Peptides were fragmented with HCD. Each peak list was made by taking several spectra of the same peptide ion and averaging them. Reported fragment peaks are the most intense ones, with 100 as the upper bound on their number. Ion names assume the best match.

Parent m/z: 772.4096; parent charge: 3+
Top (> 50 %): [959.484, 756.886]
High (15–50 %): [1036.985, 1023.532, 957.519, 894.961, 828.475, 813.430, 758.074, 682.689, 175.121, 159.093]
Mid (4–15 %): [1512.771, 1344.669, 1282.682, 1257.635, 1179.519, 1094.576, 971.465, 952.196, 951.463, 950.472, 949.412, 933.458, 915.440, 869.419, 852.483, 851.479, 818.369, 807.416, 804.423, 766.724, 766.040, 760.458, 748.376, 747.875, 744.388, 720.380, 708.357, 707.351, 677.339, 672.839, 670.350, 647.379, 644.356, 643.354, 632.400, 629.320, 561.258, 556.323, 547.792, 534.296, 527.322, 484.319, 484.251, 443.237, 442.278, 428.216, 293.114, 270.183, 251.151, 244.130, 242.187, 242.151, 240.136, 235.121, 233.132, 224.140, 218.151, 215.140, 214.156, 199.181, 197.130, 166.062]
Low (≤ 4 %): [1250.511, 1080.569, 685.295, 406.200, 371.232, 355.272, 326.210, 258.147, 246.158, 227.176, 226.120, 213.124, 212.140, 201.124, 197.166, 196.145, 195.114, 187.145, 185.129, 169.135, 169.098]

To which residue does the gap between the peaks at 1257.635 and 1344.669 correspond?
Difference 87.034, in line with serine (S) (residue mass 87.032).

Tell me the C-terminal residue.
Arginine, symbol R.

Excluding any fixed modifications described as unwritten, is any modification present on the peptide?
Yes. Reportable: carbamylation on the N-terminus.

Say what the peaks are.
169.098  int. PA
169.135  int. PV-CO
175.121  y1
197.130  int. PV
240.136  int. KE-H2O
242.187  a2
246.158  y2
258.147  int. KE
270.183  b2
293.114  int. EY
371.232  int. LKE
406.200  int. EYL
442.278  y4
527.322  b4
534.296  int. LKEY
547.792  y10++
556.323  y5
629.320  y11++
672.839  y12++
682.689  y18+++
685.295  int. PASYHE
708.357  y13++
720.380  y19+++
744.388  b12++
747.875  y14-H2O++
748.376  y14-NH3++
756.886  y14++
804.423  y15-H2O++
807.416  b14-H2O++
813.430  y15++
828.475  y8
894.961  y16++
950.472  y17-H2O++
957.519  y9
959.484  y17++
1023.532  y18++
1094.576  y10
1257.635  y11
1344.669  y12
1512.771  y14

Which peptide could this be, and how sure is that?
{"[Carbamyl]-LLKEYLPASYHEGSKNPVAR": 0.90, "LLK[Carbamyl]EYLPASYHEGSKNPVAR": 0.10}
Too few site-determining ions to place the modification firmly.